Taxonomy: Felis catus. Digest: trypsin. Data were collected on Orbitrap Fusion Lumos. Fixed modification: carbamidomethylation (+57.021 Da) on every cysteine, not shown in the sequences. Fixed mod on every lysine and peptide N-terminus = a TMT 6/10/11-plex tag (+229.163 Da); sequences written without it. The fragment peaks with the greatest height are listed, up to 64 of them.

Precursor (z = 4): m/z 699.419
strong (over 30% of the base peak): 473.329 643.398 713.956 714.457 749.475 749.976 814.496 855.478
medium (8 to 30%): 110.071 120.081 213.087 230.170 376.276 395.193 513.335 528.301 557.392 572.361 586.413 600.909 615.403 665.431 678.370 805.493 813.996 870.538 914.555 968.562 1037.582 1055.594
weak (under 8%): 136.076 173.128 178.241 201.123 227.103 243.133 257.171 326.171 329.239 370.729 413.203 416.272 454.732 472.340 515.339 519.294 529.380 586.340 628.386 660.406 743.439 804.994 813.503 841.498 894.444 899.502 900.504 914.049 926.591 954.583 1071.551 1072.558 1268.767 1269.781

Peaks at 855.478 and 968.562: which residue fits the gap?
Gap 113.084: leucine or isoleucine (L/I), residue mass 113.084.

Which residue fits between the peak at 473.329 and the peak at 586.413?
Difference 113.084, in line with leucine or isoleucine (L/I) (residue mass 113.084).

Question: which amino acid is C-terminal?
The residue is lysine (K).

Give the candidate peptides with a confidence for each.
VSVGAPDLSLEAPESGIKLPK
ID confidence: 0.99
Competing matches: -

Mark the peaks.
173.128 [int. LS-CO]; 201.123 [int. LS]; 213.087 [int. PD]; 227.103 [int. PE]; 230.170 [intact tag]; 243.133 [int. LE]; 326.171 [int. PDL]; 329.239 [b1]; 376.276 [y1]; 413.203 [int. PDLS]; 416.272 [b2]; 472.340 [y4 2+]; 473.329 [y2]; 515.339 [b3]; 557.392 [y6 2+]; 572.361 [b4]; 586.413 [y3]; 600.909 [y7 2+]; 615.403 [a5]; 643.398 [b5]; 665.431 [y8 2+]; 713.956 [y9 2+]; 714.457 [y9 2+ M+1]; 749.475 [y10 2+]; 749.976 [y10 2+ M+1]; 804.994 [y11-H2O 2+]; 813.996 [y11 2+]; 814.496 [y11 2+ M+1]; 841.498 [int. PESGIK]; 855.478 [b7]; 870.538 [y12 2+]; 914.049 [y13 2+]; 968.562 [b8]; 1037.582 [b9-H2O]; 1055.594 [b9]